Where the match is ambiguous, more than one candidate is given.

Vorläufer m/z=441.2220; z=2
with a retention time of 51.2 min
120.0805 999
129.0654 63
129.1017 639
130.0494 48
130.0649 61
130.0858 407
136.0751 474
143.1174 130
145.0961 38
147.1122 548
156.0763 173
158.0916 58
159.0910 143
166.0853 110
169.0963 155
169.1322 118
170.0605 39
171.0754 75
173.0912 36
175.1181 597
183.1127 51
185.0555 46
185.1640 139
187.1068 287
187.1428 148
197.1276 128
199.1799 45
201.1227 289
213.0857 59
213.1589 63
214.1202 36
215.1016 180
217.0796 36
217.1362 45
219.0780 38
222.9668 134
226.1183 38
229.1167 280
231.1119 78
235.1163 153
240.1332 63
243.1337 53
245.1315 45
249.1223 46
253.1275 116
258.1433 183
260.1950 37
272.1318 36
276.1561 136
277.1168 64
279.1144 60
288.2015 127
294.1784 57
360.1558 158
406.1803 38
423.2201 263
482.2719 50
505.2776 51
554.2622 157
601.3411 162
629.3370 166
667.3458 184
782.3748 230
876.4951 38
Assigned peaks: 147.11 (y1); 276.16 (y2); 423.22 (y3); 554.26 (y4); 667.35 (y5); 782.37 (y6); 215.10 (b2); 129.10 (y1-H2O); 130.09 (y1-NH3); 258.14 (y2-H2O); 187.11 (a2); 360.16 (internal DLM); 120.08 (Imm-F)
Putative peptide: VDLMFEK, high
Modifications: none
Elemental formula: C40H64N8O12S
Calculated mass: 880.4364 Da
Mass error: -7.9 ppm
Backbone bonds with an ion: 6 of 6
Neutral mass: 880.429 Da
Order not shown by the fragments: none

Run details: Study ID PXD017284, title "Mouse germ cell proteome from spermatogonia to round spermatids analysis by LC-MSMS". The specimen is from Mus musculus. Sample conditions: material: male germ cells; fraction: fraction 1. Protein digestion was performed with trypsin. Measured on Q Exactive HF (HCD).